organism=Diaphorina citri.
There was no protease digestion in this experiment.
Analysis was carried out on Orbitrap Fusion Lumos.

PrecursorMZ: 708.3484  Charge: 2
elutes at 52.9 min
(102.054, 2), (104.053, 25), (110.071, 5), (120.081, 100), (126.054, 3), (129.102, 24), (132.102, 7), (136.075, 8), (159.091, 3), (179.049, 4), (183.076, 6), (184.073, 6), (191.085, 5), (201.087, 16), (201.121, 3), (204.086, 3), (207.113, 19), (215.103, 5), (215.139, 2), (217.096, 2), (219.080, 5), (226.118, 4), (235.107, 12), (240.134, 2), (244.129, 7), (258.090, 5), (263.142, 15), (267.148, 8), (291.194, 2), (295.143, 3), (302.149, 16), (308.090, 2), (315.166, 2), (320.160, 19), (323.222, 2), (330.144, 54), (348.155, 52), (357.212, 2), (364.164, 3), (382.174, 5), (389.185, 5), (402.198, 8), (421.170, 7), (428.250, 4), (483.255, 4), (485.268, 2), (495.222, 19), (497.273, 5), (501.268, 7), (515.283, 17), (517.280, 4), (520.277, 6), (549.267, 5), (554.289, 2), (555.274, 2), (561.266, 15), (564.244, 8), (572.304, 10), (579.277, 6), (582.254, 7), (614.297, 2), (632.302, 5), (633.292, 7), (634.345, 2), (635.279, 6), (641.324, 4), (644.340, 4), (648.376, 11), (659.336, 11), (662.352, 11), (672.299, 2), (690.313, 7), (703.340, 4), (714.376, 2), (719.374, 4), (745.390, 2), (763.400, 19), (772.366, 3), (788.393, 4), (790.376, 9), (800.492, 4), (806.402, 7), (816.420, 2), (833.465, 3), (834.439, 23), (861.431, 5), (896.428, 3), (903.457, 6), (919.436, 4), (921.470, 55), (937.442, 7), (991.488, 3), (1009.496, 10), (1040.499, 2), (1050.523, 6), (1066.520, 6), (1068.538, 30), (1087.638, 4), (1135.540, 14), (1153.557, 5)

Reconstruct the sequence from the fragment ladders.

The neutral mass calculated from the precursor m/z 708.3484 and charge 2+ is 1414.682 Da.

y ladder, read from the C-terminal end, beginning with water plus a proton (19.018):
y1 132.102: +113.084 = L/I
y2 263.142: +131.040 = M
y? 520.277: +257.135 = possibly A + W, or E + K, or R + T (order not shown)
y? 648.376: +128.099 = K
y? 763.400: +115.024 = D
y? 834.439: +71.039 = A
y? 921.470: +87.031 = S
y? 1068.538: +147.068 = F
MH+ exceeds the last y ion by 347.15, corresponding to an unread stretch

Reading from the N-terminal end, the b series starts at a proton (1.007):
b2 201.087: +200.080 = possibly A + E, or C + P (order not shown)
b3 348.155: +147.068 = F
b4 495.222: +147.067 = F
b5 582.254: +87.032 = S
b? 1009.496: +427.242 = an unread stretch
b? 1066.520: +57.024 = G
b? 1153.557: +87.037 = S
Last b ion to whole peptide (MH+, less water): 244.12 = possibly F + P, or L/I + M (order not shown)

Between the cleavages of b 1009.496 and y 520.277, by the precursor mass: 113.08 = L/I

From these steps alone: [200.080 Da]FFSADKLGSML. L stands for leucine or isoleucine, which have the same mass.

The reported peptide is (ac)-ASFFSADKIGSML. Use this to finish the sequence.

The gap of 200.080 is (ac)-AS, calculated 200.080.
Total: 1414.680 Da calculated, 1414.682 Da from the precursor.

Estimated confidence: 99%
Matched peaks:
104.05 imm M
120.08 imm F
132.10 y1
183.08 b2-H2O
191.09 SM-CO internal
201.09 b2
207.11 SF-CO internal
217.10 SF-H2O internal
219.08 SM internal
235.11 SF internal
244.13 DK internal
263.14 y2
267.15 FF-CO internal
295.14 FF internal
315.17 ADK internal
320.16 a3
330.14 b3-H2O
348.16 b3
357.21 DKI internal
364.16 SFF-H2O internal
382.17 SFF internal
389.19 y4-H2O
402.20 SADK internal
421.17 FSAD internal
428.25 ADKI internal
495.22 b4
520.28 y5
564.24 b5-H2O
582.25 b5
635.28 b6-H2O
648.38 y6
745.39 y7-H2O
763.40 y7
816.42 y8-H2O
834.44 y8
903.46 y9-H2O
921.47 y9
991.49 b9-H2O
1009.50 b9
1050.52 y10-H2O
1066.52 b10
1068.54 y10
1135.54 b11-H2O
1153.56 b11